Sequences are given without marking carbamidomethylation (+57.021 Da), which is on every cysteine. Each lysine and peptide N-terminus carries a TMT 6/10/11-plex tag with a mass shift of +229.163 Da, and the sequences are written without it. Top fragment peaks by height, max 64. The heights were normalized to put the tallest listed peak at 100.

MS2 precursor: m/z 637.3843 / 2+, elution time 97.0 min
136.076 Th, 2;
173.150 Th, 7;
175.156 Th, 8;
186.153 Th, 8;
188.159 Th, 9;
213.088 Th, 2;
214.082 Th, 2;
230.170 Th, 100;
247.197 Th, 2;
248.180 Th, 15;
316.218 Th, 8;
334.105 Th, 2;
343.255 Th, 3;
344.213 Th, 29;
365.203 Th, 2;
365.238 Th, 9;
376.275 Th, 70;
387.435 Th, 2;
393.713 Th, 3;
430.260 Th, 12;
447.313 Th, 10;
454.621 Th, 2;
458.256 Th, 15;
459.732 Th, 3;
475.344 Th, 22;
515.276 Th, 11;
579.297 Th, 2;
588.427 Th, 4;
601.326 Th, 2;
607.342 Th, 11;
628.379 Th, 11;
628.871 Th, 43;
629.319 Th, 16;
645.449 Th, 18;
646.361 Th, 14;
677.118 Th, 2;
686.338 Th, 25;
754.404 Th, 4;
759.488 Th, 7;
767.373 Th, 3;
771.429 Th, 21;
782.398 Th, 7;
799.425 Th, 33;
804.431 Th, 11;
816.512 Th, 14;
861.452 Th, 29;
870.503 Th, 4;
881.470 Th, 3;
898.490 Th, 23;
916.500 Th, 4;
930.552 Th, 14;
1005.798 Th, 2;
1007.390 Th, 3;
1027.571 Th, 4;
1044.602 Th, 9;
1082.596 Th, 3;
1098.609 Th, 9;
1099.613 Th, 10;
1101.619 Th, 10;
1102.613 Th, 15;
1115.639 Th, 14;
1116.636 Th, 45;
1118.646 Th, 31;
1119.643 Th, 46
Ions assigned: 230.17 = whole tag, 376.28 = y1, 628.87 = prec-NH3(2+), 799.43 = b6, 344.21 = b1, 686.34 = b5, 898.49 = b7, 475.34 = y2, 771.43 = a6, 645.45 = y4, 629.32 = b4, 458.26 = b2, 816.51 = y6, 930.55 = y7, 430.26 = a2, 515.28 = b3, 628.38 = prec-H2O(2+), 316.22 = a1, 759.49 = y5, 782.40 = b6-NH3, 588.43 = y3, 870.50 = a7, 881.47 = b7-NH3, 601.33 = a4
Ranked matches:
1. NNGNGLVK, high, 99%
Formula: C49[13C]8H98N14[15N]2O16 | Mass error: -1.2 ppm | Intensity explained: 58% | Protein: RNA-binding protein 12 (RBM12, Q9NTZ6) | Taxon: Homo sapiens | Measured neutral mass: 1272.754 Da | Order not fixed by the main ion series: none

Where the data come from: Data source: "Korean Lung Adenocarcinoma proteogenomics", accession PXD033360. The specimen is from Homo sapiens. Sample conditions: material: lung tissue; clinical group: never-smoker lung adenocarcinoma without EGFR or ALK alteration; extract: tryptic peptides, high-pH reversed-phase fraction, global proteome; fraction: 1. Digestion of the proteins employed trypsin. How were the spectra acquired? On Q Exactive, using HCD.